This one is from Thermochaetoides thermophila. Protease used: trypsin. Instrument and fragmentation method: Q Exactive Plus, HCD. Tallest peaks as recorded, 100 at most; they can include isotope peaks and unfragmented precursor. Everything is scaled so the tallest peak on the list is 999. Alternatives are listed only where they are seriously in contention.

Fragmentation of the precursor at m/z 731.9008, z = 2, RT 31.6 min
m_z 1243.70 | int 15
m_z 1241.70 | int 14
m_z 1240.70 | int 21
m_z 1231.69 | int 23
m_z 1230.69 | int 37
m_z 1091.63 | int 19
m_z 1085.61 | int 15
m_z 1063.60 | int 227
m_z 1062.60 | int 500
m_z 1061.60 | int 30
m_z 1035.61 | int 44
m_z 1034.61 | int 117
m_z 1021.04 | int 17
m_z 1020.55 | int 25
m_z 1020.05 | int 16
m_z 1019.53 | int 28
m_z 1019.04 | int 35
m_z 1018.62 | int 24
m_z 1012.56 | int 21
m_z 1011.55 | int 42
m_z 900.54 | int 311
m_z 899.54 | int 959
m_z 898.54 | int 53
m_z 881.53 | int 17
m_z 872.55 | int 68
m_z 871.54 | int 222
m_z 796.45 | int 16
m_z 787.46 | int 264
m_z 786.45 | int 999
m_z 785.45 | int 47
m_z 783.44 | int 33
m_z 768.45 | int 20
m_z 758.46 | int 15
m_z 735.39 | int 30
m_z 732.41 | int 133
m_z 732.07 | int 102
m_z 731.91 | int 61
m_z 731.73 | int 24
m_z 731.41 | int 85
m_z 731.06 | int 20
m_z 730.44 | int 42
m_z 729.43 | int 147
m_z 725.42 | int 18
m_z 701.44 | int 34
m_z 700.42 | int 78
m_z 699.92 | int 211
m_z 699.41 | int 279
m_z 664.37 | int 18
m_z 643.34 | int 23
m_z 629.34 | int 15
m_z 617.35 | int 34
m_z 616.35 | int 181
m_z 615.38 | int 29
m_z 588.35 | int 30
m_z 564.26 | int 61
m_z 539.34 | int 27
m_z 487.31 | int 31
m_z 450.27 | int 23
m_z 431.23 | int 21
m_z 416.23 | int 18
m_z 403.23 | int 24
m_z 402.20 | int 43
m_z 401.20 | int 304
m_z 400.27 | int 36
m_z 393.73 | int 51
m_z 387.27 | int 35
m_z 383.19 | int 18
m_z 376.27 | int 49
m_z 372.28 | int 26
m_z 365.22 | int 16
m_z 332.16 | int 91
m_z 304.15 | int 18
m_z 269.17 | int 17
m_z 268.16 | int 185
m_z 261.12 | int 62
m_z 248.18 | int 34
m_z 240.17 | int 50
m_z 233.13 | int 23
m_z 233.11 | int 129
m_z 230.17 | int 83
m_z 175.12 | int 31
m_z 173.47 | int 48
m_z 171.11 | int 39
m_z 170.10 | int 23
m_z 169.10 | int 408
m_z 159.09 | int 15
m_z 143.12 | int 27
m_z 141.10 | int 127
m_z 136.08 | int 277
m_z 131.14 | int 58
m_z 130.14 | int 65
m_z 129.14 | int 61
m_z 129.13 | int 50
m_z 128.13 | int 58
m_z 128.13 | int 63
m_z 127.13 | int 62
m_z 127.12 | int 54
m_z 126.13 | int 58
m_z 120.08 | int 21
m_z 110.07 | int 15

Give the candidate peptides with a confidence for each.
(+229.16)-GISELGIYPAVD [0.99]

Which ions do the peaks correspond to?
ion	m/z
tag reporter	126.13
tag reporter	127.12
tag reporter	127.13
tag reporter	128.13
tag reporter	128.13
tag reporter	129.13
tag reporter	129.14
tag reporter	130.14
tag reporter	131.14
imm(Y)	136.08
internal PA-28	141.10
internal LG-28	143.12
internal PA	169.10
internal PA iso1	170.10
internal LG	171.11
tag ion	230.17
y2	233.11
internal YP-28	233.13
internal YP	261.12
internal PAV	268.16
internal PAV iso1	269.17
y3	304.15
internal YPA	332.16
a2	372.28
y4-18	383.19
b2	400.27
y4	401.20
y4 iso1	402.20
internal GIYP	431.23
b3	487.31
y5	564.26
a4	588.35
b4	616.35
b4 iso1	617.35
a5	701.44
b5	729.43
b5 iso1	730.44
a6	758.46
b6-18	768.45
b6	786.45
b6 iso1	787.46
a7	871.54
a7 iso1	872.55
b7-18	881.53
b7	899.54
b7 iso1	900.54
a8	1034.61
a8 iso1	1035.61
b8	1062.60
b8 iso1	1063.60
b10	1230.69
b10 iso1	1231.69

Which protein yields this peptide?
ATP synthase subunit beta (CTHT_0006240, G0RYC9, Chaetomium thermophilum), residues 380 to 391.

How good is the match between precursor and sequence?
The computed m/z is 731.9032; the error is therefore -3.2 ppm.